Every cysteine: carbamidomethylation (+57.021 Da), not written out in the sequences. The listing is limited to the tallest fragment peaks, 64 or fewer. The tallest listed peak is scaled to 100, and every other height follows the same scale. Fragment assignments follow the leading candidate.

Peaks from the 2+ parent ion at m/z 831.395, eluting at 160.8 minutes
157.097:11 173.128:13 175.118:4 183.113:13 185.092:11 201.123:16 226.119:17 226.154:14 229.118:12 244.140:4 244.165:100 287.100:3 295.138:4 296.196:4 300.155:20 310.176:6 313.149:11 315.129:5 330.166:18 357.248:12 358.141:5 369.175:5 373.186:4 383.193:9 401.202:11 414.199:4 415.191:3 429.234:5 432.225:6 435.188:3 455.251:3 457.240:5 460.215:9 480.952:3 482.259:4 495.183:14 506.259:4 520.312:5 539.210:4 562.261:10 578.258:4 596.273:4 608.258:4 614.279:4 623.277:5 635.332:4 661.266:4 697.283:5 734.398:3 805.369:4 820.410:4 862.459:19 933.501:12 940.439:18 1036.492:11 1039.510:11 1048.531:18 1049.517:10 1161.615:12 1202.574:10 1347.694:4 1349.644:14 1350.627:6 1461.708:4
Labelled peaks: 244.165 (y2 +PK), 506.259 (y4 +FD), 940.439 (y8), 1039.510 (y9 +V), 1202.574 (y10 +Y), 1349.644 (y11 +F), 185.092 (b2 +SP), 313.149 (b3 +Q), 460.215 (b4 +F), 623.277 (b5 +Y), 226.154 (y2-H2O), 295.138 (b3-H2O), 157.097 (a2), 432.225 (a4), 373.186 (int(PQF)), 435.188 (int(GTFE)), 539.210 (int(FEFD))
Possible identities:
1) SPQFYVGTFEFDPK [very high, 99%]
PTMs: none
Elemental formula: C80H108N16O23
Cleavages seen: 7 of 13
Source protein: Cytochrome c domain-containing protein (PA1941, Q9I2G3)
Location: 527-540
Species: Pseudomonas aeruginosa
Measured neutral mass: 1660.775 Da
Order not fixed by the main ion series: S1-P2, G7-E10, F11-D12, P13-K14
Probable co-eluting peptide: VTLDALDAGAVDYLPK [z=2] - 201.123 (b2), 357.248 (y3), 429.234 (b4), 520.312 (y4), 862.459 (y8), 933.501 (y9), 1048.531 (y10), 1161.615 (y11)

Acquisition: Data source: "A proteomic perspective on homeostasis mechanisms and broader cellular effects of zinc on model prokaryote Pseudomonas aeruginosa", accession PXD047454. The sample material stems from Pseudomonas aeruginosa PAO1. The sample: material: cells; medium: M9 minimal medium; time: 16 h (mid-log phase). The protease used was trypsin. The instrument in this experiment was Q Exactive.